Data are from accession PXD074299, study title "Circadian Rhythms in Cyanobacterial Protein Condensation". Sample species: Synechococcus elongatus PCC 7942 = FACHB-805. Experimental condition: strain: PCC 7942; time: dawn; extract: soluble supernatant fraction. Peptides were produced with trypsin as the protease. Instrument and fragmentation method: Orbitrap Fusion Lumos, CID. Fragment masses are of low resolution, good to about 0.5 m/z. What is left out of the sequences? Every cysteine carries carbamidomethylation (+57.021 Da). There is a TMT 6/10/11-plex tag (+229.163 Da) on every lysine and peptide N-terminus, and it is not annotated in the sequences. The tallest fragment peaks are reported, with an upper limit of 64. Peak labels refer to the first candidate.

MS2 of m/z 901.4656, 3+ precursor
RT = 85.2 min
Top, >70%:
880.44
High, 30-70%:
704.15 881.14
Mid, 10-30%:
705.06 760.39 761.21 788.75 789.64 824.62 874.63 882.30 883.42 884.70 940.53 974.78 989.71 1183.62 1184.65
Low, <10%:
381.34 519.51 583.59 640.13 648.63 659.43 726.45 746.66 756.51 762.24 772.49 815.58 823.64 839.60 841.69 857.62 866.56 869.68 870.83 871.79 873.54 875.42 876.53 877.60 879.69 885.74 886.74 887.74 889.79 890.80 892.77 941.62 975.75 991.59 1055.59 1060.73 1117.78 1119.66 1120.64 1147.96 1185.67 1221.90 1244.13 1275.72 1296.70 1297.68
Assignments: 839.60 y7 | 940.53 y8 +T | 1055.59 y9 +D | 1183.62 y11 +GA | 1296.70 y12 +I | 704.15 b9 2+ | 788.75 b11 2+ +IG | 880.44 a5 | 760.39 b10 2+ or y14-H2O 2+ | 824.62 b12 2+ or y15-H2O 2+ | 941.62 y8 isotope | 1184.65 y11 isotope | 1297.68 y12 isotope
First choice: YRPDFEQLQIGADTGM[+15.9949]LLFSR
Posterior probability: 99%
Monoisotopic mass: 2701.3737 Da; Precursor error: +0.5 ppm; Explained intensity: 36%; Source protein: Aminotransferase (Synpcc7942_2258, Q31KY1); Neutral mass: 2701.375 Da